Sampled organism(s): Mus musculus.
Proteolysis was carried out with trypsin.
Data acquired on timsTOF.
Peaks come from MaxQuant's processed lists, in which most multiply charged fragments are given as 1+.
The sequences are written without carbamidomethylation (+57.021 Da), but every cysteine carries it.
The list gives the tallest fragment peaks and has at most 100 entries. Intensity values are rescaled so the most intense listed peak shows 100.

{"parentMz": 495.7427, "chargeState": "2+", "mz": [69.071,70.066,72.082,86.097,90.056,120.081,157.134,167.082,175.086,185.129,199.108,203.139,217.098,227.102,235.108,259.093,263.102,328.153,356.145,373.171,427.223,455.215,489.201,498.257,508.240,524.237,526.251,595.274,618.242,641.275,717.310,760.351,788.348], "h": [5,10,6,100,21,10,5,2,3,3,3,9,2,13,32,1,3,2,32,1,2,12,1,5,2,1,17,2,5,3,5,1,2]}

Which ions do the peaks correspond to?
90.056	y1 +A
203.139	y2 +I
263.102	b2 +DF
489.201	b4 +PE
618.242	b5 +E
717.310	b6 +V
788.348	b7 +A
185.129	y2-H2O
235.108	a2
760.351	a7
199.108	PE-CO internal
227.102	PE internal
259.093	EE internal
356.145	PEE internal
455.215	PEEV internal
526.251	PEEVA internal
70.066	immonium P
72.082	immonium V
86.097	immonium L/I
120.081	immonium F

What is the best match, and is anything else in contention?
DFPEEVAIA
Confidence: very high, 99%

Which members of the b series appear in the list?
b2, b4, b5, b6 and b7.

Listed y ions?
y1 and y2.

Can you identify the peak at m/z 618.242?
Assignment for m/z 618.242: b5, i.e. the first 5 residues (DFPEE), charge 1+.